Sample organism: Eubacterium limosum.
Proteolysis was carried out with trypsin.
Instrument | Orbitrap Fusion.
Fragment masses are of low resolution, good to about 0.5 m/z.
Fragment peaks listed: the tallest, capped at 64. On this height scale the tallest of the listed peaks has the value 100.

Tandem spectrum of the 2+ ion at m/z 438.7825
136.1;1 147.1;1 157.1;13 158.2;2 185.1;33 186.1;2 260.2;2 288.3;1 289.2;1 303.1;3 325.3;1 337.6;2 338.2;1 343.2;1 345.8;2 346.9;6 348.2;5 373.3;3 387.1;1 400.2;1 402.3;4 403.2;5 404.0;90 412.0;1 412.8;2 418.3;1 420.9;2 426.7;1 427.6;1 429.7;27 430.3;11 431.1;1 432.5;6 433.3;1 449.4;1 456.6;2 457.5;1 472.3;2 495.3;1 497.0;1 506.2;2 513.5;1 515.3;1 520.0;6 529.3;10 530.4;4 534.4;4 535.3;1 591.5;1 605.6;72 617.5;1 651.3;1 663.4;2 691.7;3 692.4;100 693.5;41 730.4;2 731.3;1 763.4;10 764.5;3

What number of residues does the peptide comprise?
Residues: 8.

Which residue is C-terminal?
K, that is, lysine.

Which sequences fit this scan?
LAYGVILK
Confidence: high, 99%

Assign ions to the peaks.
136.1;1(?) 147.1;1(?) 157.1;13(a2) 158.2;2(?) 185.1;33(b2) 186.1;2(?) 260.2;2(?) 288.3;1(?) 289.2;1(?) 303.1;3(?) 325.3;1(?) 337.6;2(?) 338.2;1(?) 343.2;1(?) 345.8;2(?) 346.9;6(y6++) 348.2;5(b3) 373.3;3(y3) 387.1;1(?) 400.2;1(?) 402.3;4(?) 403.2;5(?) 404.0;90(?) 412.0;1(?) 412.8;2(?) 418.3;1(?) 420.9;2(?) 426.7;1(?) 427.6;1(?) 429.7;27(precursor-H2O++) 430.3;11(?) 431.1;1(?) 432.5;6(?) 433.3;1(?) 449.4;1(?) 456.6;2(?) 457.5;1(?) 472.3;2(?) 495.3;1(?) 497.0;1(?) 506.2;2(?) 513.5;1(?) 515.3;1(?) 520.0;6(?) 529.3;10(y5) 530.4;4(y5 13C) 534.4;4(?) 535.3;1(?) 591.5;1(?) 605.6;72(?) 617.5;1(?) 651.3;1(?) 663.4;2(?) 691.7;3(?) 692.4;100(y6) 693.5;41(y6 13C) 730.4;2(?) 731.3;1(?) 763.4;10(y7) 764.5;3(y7 13C)

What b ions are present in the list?
b2 and b3.

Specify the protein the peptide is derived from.
GntR family transcriptional regulator (PTZ04_11745, A0ABT5UPQ2), residues 407 to 414 (not unique: other genes encoding it, 2).

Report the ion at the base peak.
What appears at m/z 692.4 is y6, namely the last 6 residues (YGVILK), charge 1+.

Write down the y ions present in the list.
y3, y5, y6 and y7.